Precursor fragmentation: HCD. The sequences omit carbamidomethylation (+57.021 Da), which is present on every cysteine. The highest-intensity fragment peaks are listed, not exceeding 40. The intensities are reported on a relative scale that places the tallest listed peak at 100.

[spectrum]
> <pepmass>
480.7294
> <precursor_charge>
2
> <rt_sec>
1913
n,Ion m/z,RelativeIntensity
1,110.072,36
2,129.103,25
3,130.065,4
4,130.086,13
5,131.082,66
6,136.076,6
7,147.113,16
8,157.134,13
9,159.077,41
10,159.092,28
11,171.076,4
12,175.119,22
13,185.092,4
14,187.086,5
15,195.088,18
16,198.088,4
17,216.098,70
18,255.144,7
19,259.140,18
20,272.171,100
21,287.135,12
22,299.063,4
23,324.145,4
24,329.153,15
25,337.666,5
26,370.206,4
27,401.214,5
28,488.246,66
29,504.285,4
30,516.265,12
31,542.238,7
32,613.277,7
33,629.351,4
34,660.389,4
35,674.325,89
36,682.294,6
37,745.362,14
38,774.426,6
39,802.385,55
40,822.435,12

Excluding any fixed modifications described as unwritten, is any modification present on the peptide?
No, nothing to report.

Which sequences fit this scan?
SAGAWSEPR (0.99)

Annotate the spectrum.
175.12 y1, 272.17 y2, 401.21 y3, 488.25 y4, 674.33 y5, 337.67 y5 2+, 745.36 y6, 802.39 y7, 159.08 b2, 216.10 b3, 287.14 b4, 255.14 y2-NH3, 329.15 y5-NH3 2+, 198.09 b3-H2O, 542.24 b6-H2O, 131.08 a2, 259.14 a4, 159.09 Imm-W